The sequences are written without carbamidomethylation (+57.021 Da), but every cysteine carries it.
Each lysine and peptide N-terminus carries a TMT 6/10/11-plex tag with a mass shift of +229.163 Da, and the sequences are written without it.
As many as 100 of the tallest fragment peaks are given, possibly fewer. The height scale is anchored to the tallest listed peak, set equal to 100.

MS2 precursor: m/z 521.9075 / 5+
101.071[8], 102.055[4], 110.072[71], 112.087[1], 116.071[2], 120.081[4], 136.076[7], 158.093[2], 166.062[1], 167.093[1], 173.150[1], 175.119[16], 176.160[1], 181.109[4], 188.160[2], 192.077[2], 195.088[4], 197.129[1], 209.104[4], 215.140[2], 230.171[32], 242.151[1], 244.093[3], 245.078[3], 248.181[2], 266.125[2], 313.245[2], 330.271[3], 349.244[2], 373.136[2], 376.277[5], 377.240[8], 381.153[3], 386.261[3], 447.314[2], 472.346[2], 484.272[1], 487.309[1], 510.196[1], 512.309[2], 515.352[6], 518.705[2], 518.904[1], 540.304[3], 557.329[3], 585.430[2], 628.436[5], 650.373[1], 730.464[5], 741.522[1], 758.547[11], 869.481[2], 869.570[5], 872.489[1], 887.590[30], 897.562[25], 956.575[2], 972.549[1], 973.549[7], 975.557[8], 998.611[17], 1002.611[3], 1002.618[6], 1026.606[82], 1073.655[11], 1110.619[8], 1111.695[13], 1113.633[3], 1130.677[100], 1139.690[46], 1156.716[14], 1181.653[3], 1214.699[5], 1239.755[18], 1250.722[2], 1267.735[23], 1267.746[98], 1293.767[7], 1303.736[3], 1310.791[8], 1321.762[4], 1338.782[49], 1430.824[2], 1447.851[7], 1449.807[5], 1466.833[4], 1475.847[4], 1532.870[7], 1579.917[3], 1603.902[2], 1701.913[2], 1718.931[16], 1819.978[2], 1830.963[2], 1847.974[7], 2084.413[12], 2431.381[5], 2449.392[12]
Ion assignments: 175.119 is y1 +R, 758.547 is y4 +LLK, 887.590 is y5 +E, 1002.611 is y6 +D, 1073.655 is y7 +A, 1130.677 is y8 +G, 1267.735 is y9 +H, 1466.833 is y11 +QA, 1579.917 is y12 +L, 377.240 is b1 +F, 540.304 is b2 +Y, 897.562 is b3 +K, 1026.606 is b4 +E, 1139.690 is b5 +L, 1267.746 is b6 +Q, 1338.782 is b7 +A, 1475.847 is b8 +H, 1532.870 is b9 +G, 1603.902 is b10 +A, 1718.931 is b11 +D, 1847.974 is b12 +E, 2431.381 is b15 +LLK, 158.093 is y1-NH3, 515.352 is y2-NH3, 628.436 is y3-NH3, 741.522 is y4-NH3, 557.329 is y8-NH3 2+, 1449.807 is y11-NH3, 1250.722 is b6-NH3, 1321.762 is b7-NH3, 1701.913 is b11-NH3, 1830.963 is b12-NH3, 349.244 is a1, 512.309 is a2, 869.570 is a3, 998.611 is a4, 1111.695 is a5, 1239.755 is a6, 1310.791 is a7, 1447.851 is a8, 1819.978 is a12, 167.093 is internal HG-CO, 181.109 is internal AH-CO, 195.088 is internal HG, 209.104 is internal AH, 242.151 is internal LQ, 244.093 is internal GAD, 245.078 is internal DE, 266.125 is internal AHG, 373.136 is internal GADE, 381.153 is internal HGAD, 487.309 is internal KE, 650.373 is internal YKE, 101.071 is immonium Q, 102.055 is immonium E, 110.072 is immonium H, 112.087 is immonium R-NH3, 120.081 is immonium F, 136.076 is immonium Y, 230.171 is intact tag
Match: FYKELQAHGADELLKR (prob. 0.99)
Modified residues: only the fixed ones
Elemental formula: C111[13C]12H196N27[15N]3O31
Monoisotopic mass: 2604.4996 Da
Precursor mass error: +0.6 ppm
Matched intensity: 86%
Backbone bonds with an ion: 13 of 15
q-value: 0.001
From protein: Actin-related protein 2/3 complex subunit 2 (ARPC2, O15144)
Position in protein: 63-78
Taxon: Homo sapiens
Observed mass: 2604.501 Da

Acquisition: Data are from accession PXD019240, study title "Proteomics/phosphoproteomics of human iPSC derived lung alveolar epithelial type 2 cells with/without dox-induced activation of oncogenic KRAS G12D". This one is from Homo sapiens. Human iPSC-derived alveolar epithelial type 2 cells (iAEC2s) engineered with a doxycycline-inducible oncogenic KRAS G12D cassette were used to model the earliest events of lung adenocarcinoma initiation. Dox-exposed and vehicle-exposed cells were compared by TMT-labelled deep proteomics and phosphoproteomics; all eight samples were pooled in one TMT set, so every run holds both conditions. Recorded for this sample: strain: iPSC line with NKX2-1 GFP and SFTPC tdTomato reporters; material: iPSC-derived alveolar epithelial type 2 cells; genotype: doxycycline-inducible KRAS G12D in AAVS1; extract: whole proteome; tmt mix: doxycycline vs vehicle. The protein sample was treated with trypsin for digestion. Data acquired on Q Exactive HF-X. Fragments with a clear isotope pattern were recalculated as singly charged ions.